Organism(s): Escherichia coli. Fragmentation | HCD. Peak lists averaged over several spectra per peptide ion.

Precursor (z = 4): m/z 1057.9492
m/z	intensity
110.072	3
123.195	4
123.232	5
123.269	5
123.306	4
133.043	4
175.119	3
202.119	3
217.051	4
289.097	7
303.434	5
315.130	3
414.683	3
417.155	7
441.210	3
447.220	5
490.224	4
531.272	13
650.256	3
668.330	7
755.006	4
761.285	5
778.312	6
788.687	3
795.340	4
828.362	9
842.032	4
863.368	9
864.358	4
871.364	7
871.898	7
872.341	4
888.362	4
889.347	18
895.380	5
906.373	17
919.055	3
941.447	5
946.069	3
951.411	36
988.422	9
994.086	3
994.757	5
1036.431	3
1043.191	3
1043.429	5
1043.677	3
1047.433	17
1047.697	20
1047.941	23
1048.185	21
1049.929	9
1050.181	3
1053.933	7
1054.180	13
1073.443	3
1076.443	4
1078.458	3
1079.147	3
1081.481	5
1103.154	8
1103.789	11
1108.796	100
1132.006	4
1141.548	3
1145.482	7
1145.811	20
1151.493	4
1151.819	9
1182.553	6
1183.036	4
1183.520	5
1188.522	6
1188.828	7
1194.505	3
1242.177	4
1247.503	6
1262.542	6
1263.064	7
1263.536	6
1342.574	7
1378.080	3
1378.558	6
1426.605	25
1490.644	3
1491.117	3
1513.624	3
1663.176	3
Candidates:
1. ASSSRC(+57.02)QQPSC(+57.02)QPAC(+57.02)C(+57.02)TTSC(+57.02)C(+57.02)RPSSSVSLLC(+57.02)HPVC(+57.02)R - almost certain
Monoisotopic mass: 4227.7676 Da; Matched intensity: 50%; Residues whose order the peaks leave open: A1-R5, C6-Q7, S19-V27, S28-L29, P33-C35
Annotation: 1108.80 (y_28 3+), 951.41 (y_24 3+), 1426.61 (y_24 2+), 1047.43 (y_26 3+), 531.27 (y_4), 828.36 (y_6), 1151.82 (y_29 3+ 13C), 289.10 (C(+57.02)Q internal), 668.33 (y_5), 1263.06 (y_21 2+ 13C), 417.16 (C(+57.02)QQ internal), 1342.57 (y_22 2+), 1182.55 (y_20 2+), 1247.50 (y_31 3+), 1262.54 (y_21 2+), 895.38 (y_22 3+), 1081.48 (y_18 2+), 941.45 (y_7), 1183.52 (y_20 2+ 13C2), 1132.01 (y_19 2+), 1183.04 (y_20 2+ 13C), 1076.44 (y_27 3+), 755.01 (y_19 3+), 133.04 (imm(C(cam))), 1151.49 (y_29 3+), 842.03 (y_21 3+), 888.36 (b_8-NH3), 1141.55 (y_9), 1378.08 (y_23 2+), 175.12 (y_1), 788.69 (y_20 3+), 441.21 (QQPS internal), 1490.64 (y_25 2+), 414.68 (y_6 2+), 994.09 (y_25 3+), 315.13 (b_4-H2O), 919.06 (y_23 3+), 110.07 (imm(H))